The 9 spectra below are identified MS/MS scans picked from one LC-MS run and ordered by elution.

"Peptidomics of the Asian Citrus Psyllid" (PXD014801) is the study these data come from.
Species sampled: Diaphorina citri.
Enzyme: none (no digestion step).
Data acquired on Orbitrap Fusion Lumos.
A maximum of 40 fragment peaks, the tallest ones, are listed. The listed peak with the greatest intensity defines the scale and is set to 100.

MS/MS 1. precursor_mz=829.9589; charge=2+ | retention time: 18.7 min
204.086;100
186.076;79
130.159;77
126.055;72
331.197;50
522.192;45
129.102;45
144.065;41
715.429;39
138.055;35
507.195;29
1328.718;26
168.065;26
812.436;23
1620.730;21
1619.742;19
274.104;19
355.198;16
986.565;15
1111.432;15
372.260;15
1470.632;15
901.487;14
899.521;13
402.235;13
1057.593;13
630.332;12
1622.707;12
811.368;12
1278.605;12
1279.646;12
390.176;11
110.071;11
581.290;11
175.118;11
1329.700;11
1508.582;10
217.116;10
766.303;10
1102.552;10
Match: SADLSKASKAGAVAAPSK
ID confidence: 90%
Could also be: nothing close
Formula: C70H123N21O25
Matched intensity: 18%
Backbone bonds with an ion: 5 of 17
From protein: Dihydrolipoamide acetyltransferase component of pyruvate dehydrogenase complex (LOC103512808, A0A3Q0J0I9)
Assigned peaks: 331.197 y3; 129.102 y1-H2O; 1328.718 b15; 274.104 b3; 986.565 y11; 402.235 y4; 1057.593 y12; 217.116 y2-NH3

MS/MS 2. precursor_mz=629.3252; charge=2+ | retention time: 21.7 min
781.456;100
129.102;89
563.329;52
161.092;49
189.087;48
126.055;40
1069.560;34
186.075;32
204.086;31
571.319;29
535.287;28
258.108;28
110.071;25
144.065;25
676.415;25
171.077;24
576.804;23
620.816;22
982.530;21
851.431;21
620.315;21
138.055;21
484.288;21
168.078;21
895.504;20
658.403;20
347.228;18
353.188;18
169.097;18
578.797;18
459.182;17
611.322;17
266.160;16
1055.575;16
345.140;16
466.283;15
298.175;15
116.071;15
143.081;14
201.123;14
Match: TSSSNPLSHKLS
ID confidence: 99%
Could also be: nothing close
Formula: C52H88N16O20
Matched intensity: 62%
Backbone bonds with an ion: 9 of 11
From protein: Protein lingerer (LOC103517494, A0A3Q0JAC5)
Assigned peaks: 781.456 y7; 563.329 internal PLSHK; 161.092 a2; 189.087 b2; 1069.560 y10; 571.319 y5; 535.287 y10²⁺; 258.108 b3-H2O; 110.071 immonium H; 676.415 internal PLSHKL; 171.077 b2-H2O; 576.804 b11²⁺; 620.816 precursor-NH3²⁺; 982.530 y9; 620.315 precursor-H2O²⁺; 484.288 y4; 895.504 y8; 347.228 y3; 578.797 y11²⁺; 459.182 b5-H2O; 266.160 internal HK; 345.140 b4-H2O; 298.175 internal PLS; 201.123 y2-H2O

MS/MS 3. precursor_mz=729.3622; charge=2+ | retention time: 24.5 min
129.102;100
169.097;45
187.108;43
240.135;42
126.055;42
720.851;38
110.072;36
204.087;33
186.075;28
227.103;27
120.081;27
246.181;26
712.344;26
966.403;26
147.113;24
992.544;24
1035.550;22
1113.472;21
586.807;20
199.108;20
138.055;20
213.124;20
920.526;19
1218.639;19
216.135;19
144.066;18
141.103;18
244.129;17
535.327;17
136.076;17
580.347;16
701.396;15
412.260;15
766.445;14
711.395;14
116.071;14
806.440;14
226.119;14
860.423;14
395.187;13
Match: NGNHDTGAAAGFVVK
ID confidence: 99%
Could also be: nothing close
Formula: C62H96N20O21
Matched intensity: 36%
Backbone bonds with an ion: 7 of 14
From protein: Vigilin-like (LOC103524542, A0A3Q0IN41)
Assigned peaks: 129.102 y1-H2O; 720.851 precursor-NH3²⁺; 110.072 immonium H; 120.081 immonium F; 246.181 y2; 966.403 b11; 147.113 y1; 1035.550 y11; 1113.472 b12; 586.807 y12²⁺; 920.526 y10

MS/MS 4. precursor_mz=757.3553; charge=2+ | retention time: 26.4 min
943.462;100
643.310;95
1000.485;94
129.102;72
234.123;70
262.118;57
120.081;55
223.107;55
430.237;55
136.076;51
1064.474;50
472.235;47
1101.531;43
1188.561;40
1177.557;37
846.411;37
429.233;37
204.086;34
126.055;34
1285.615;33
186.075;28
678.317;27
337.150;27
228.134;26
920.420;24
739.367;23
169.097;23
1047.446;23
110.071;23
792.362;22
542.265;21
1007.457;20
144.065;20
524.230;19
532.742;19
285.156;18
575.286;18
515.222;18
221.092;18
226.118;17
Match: YGSNKGANQSGINFG
ID confidence: 99%
Could also be: nothing close
Formula: C64H96N20O23
Matched intensity: 30%
Backbone bonds with an ion: 8 of 14
From protein: Transgelin (LOC103505812, A0A3Q0IKN8)
Assigned peaks: 120.081 immonium F; 223.107 y2; 136.076 immonium Y; 1064.474 b11; 1177.557 b12; 678.317 b7; 337.150 y3; 920.420 b9; 1047.446 b11-NH3; 792.362 b8; 1007.457 b10; 524.230 b11-NH3²⁺; 532.742 b11²⁺; 285.156 internal GIN; 221.092 b2

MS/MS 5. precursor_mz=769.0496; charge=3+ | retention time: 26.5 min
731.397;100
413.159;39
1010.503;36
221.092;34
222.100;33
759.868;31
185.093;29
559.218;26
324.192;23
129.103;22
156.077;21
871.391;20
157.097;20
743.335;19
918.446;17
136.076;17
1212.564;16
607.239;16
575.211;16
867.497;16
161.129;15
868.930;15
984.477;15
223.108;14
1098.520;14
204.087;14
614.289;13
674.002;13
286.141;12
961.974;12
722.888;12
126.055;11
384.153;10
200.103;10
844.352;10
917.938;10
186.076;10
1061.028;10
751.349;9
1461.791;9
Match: SPTPSVCGDPPRETNIKIEQH
ID confidence: 90%
Could also be: nothing close
Formula: C97H157N29O34S
Matched intensity: 41%
Backbone bonds with an ion: 6 of 20
Assigned peaks: 731.397 y12²⁺; 1010.503 y18²⁺; 185.093 b2; 559.218 internal PSVCGD; 156.077 y1; 157.097 a2; 868.930 y15²⁺; 674.002 y18³⁺; 286.141 b3; 961.974 y17²⁺; 722.888 y12-NH3²⁺; 844.352 b9; 1061.028 y19²⁺; 1461.791 y12

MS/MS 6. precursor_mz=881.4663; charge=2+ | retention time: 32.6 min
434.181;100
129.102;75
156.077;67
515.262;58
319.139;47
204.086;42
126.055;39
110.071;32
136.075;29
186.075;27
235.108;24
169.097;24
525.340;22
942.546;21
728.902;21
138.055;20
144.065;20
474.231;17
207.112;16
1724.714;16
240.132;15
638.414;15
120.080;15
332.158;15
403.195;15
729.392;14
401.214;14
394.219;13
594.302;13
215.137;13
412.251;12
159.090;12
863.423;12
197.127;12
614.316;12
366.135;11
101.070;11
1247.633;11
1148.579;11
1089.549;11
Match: AYAPAYAAKVAAVPVYH
ID confidence: 90%
Could also be: nothing close
Formula: C85H124N20O21
Matched intensity: 36%
Backbone bonds with an ion: 7 of 16
From protein: Cuticle protein 7-like (LOC103519424, A0A1S3DIR9)
Assigned peaks: 156.077 y1; 515.262 y4; 319.139 y2; 110.071 immonium H; 136.075 immonium Y; 235.108 b2; 728.902 y14²⁺; 474.231 b5; 207.112 a2; 240.132 internal APA; 332.158 internal YAP; 403.195 b4

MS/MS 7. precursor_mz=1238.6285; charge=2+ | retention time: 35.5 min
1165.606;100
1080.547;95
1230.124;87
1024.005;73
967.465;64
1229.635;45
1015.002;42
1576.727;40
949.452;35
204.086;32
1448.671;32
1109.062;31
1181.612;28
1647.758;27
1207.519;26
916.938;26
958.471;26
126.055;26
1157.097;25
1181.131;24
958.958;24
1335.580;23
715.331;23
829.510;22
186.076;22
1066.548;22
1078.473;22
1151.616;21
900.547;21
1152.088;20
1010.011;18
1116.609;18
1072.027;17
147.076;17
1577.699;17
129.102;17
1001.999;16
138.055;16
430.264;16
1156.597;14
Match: DEAKRDFSEEQLQAGKTIIGLQ
ID confidence: 90%
Could also be: nothing close
Formula: C106H174N30O38
Matched intensity: 77%
Backbone bonds with an ion: 15 of 21
From protein: Transgelin (LOC103518515, A0A1S3DH29)
Assigned peaks: 1165.606 b21²⁺; 1080.547 b19²⁺; 1230.124 precursor-NH3²⁺; 1024.005 b18²⁺; 967.465 b17²⁺; 1229.635 precursor-H2O²⁺; 1015.002 b18-H2O²⁺; 1576.727 b13; 1448.671 b12; 1109.062 b20²⁺; 1647.758 b14; 1207.519 b10; 916.938 b16²⁺; 958.471 b17-H2O²⁺; 1157.097 b21-NH3²⁺; 1181.131 y21²⁺; 958.958 b17-NH3²⁺; 1335.580 b11; 715.331 b6; 829.510 y8; 1078.473 b9; 900.547 y9; 1116.609 y20²⁺; 1072.027 b19-NH3²⁺; 147.076 y1; 430.264 y4; 1156.597 b21-H2O²⁺

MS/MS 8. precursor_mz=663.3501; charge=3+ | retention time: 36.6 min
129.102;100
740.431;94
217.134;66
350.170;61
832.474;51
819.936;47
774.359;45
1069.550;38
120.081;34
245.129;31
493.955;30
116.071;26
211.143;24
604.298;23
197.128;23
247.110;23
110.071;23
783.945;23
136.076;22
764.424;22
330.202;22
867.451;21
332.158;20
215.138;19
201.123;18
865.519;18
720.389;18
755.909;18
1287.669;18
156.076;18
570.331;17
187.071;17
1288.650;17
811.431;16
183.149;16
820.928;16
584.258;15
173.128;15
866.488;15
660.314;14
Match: SKSDIENPVVKIEAQPFS
ID confidence: 90%
Could also be: nothing close
Formula: C88H142N22O30
Matched intensity: 27%
Backbone bonds with an ion: 6 of 17
From protein: Pyridoxal kinase (LOC103511564, A0A3Q0J2X6)
Assigned peaks: 350.170 y3; 819.936 b15²⁺; 774.359 b7; 1069.550 b10; 120.081 immonium F; 332.158 y3-H2O; 720.389 b13²⁺; 755.909 b14²⁺; 811.431 b15-NH3²⁺; 660.314 b6

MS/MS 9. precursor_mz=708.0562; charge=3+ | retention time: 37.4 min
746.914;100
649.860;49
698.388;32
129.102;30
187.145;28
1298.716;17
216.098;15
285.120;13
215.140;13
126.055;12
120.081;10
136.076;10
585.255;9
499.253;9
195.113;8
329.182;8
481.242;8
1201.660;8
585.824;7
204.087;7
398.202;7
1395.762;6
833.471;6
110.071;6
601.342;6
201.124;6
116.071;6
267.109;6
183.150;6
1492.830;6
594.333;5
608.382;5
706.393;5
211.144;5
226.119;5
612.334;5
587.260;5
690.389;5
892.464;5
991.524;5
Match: TINTSIPPPPIVADKSWSAK
ID confidence: 90%
Could also be: nothing close
Formula: C97H156N24O29
Matched intensity: 74%
Backbone bonds with an ion: 9 of 19
From protein: Protein PRRC2C (LOC103512130, A0A3Q0J3F8)
Assigned peaks: 746.914 y14²⁺; 649.860 y12²⁺; 698.388 y13²⁺; 129.102 y1-H2O; 187.145 a2; 1298.716 y12; 216.098 internal NT; 215.140 b2; 499.253 b5-H2O; 195.113 internal PP; 329.182 b3; 1201.660 y11; 1395.762 y13; 601.342 y11²⁺; 201.124 y2-NH3; 183.150 internal IP-CO; 1492.830 y14; 706.393 y6; 211.144 internal IP; 612.334 b6-H2O; 892.464 y8; 991.524 y9